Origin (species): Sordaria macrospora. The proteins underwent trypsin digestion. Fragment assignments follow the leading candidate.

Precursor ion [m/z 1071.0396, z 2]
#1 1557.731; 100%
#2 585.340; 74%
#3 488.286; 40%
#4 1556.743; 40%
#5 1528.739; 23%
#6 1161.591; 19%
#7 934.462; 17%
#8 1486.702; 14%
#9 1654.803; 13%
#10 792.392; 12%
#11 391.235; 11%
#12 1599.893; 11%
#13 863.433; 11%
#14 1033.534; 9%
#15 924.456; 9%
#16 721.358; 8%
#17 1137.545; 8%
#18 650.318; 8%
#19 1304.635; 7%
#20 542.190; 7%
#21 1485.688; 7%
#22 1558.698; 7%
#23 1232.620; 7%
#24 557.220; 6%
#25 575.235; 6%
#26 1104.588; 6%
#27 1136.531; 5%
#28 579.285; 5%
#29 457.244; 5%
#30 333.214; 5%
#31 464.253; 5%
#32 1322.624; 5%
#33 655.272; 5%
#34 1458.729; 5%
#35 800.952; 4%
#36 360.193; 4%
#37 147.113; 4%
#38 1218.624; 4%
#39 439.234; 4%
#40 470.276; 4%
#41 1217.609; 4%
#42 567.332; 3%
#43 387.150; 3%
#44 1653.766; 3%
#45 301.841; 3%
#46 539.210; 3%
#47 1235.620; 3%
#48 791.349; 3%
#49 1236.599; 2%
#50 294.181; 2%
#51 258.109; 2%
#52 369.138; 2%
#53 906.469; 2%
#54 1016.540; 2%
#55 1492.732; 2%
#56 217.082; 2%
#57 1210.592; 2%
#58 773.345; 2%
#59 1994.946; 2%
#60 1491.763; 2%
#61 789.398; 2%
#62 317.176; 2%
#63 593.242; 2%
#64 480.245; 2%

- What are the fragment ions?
  147.113  y(1)
294.181  y(2)
391.235  y(3)
488.286  y(4)
585.340  y(5)
906.469  y(8)
1217.609  y(11)
1599.893  y(14)
542.190  b(4)
655.272  b(5)
924.456  b(7)
1136.531  b(9)
1235.620  b(10)
1322.624  b(11)
1485.688  b(12)
1556.743  b(13)
1653.766  b(14)
1994.946  b(17)
470.276  y(4)-18
1304.635  b(11)-18
1528.739  a(13)
439.234  int(PPPF)

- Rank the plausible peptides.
  - [Gln->pyro-Glu]-QEWDLIRPDVSYAPPPFK (near certain)
Further peaks fit a co-eluting peptide: STSESTPTPTTPAFAATATSAAGAVAAAAADMSVK, 3+, precursor 1070.85. Ions: y(3) 333.214, y(4) 464.253, b(6) 593.242, y(6) 650.318, y(7) 721.358, y(8) 792.392, y(9) 863.433, y(10) 934.462, y(11) 1033.534, y(13) 1161.591